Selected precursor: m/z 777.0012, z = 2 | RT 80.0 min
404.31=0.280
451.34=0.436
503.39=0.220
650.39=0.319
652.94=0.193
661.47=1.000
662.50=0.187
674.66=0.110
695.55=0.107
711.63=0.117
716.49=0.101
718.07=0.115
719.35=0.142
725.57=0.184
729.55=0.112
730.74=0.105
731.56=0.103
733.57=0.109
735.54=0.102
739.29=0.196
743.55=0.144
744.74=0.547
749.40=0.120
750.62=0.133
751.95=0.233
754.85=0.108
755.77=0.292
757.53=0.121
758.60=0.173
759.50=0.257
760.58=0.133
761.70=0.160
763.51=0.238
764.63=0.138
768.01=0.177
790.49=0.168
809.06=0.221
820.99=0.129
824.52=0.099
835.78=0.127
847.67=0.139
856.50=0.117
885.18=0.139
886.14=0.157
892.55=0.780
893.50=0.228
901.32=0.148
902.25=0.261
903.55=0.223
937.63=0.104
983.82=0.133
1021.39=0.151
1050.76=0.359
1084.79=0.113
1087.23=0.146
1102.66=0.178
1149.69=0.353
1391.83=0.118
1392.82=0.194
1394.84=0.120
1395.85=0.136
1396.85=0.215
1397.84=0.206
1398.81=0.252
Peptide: [+304.2071]-VVFLEPLK[+304.2071] [99%]
Mods: a TMTpro tag on the N-terminus and a TMTpro tag on K8
Calculated monoisotopic mass: 1551.9885 Da
Precursor mass error: -0.4 ppm
Bond coverage: 6 of 7
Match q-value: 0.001
From protein: Amphoterin-induced protein 2 (AMIGO2, Q86SJ2)
Taxon: Homo sapiens
Neutral mass: 1551.988 Da
Interpreted peaks: 404.31 = b1+ | 451.34 = y1+ | 503.39 = b2+ | 650.39 = b3+ | 661.47 = y3+ | 662.50 = y3+ 13C | 735.54 = a4+ | 763.51 = b4+ | 764.63 = b4+ 13C | 768.01 = prec-H2O++ | 790.49 = y4+ | 892.55 = b5+ | 893.50 = b5+ 13C | 903.55 = y5+ | 1050.76 = y6+ | 1102.66 = b7+ | 1149.69 = y7+

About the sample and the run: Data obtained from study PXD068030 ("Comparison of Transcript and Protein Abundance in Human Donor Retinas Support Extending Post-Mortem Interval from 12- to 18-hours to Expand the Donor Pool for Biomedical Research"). The biological source of the sample is Homo sapiens. Recorded for this sample: material: retina (macular punch inferior to fovea); mixed in multiplex: post-mortem interval 12 h and 18 h, 7 donors; fraction: high pH fraction 33% acetonitrile. Protease for the digest: trypsin. Setup: Orbitrap Eclipse, CID. Fragment m/z values are accurate only to about 0.5.